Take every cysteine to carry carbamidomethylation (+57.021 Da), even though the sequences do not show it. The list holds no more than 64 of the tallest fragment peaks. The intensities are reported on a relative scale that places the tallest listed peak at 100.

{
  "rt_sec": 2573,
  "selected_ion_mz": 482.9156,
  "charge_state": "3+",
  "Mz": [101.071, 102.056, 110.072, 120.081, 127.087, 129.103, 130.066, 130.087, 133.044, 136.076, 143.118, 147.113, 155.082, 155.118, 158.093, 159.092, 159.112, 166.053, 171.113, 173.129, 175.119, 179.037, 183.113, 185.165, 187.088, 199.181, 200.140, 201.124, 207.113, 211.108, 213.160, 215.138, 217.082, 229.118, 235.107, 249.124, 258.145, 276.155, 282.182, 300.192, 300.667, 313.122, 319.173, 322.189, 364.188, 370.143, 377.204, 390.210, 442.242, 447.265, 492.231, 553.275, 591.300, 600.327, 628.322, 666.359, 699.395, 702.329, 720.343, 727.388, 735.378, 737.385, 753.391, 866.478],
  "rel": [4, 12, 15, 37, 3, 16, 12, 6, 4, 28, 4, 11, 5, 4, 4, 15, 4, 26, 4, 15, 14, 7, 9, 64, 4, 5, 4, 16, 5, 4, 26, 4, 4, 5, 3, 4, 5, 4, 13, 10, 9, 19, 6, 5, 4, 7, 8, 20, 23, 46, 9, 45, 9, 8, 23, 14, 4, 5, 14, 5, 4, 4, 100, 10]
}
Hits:
1. GRVEWVEVDTEK (very strong)
Formula: C63H99N17O22 | Error: +6.8 ppm | Backbone bonds with an ion: 8 of 11 | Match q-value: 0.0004 | Observed mass: 1445.725 Da | Order not shown by the fragments: G1-E4
Peak labels: 147.113 = y1, 276.155 = y2, 377.204 = y3, 492.231 = y4, 591.300 = y5, 720.343 = y6, 442.242 = b4, 628.322 = b5, 727.388 = b6, 129.103 = y1-H2O, 130.087 = y1-NH3, 258.145 = y2-H2O, 702.329 = y6-H2O, 600.327 = a5, 699.395 = a6, 102.056 = immonium E, 159.092 = immonium W

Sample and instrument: The digesting enzyme was trypsin. The mass spectrometer used was Q Exactive, with HCD as the fragmentation method.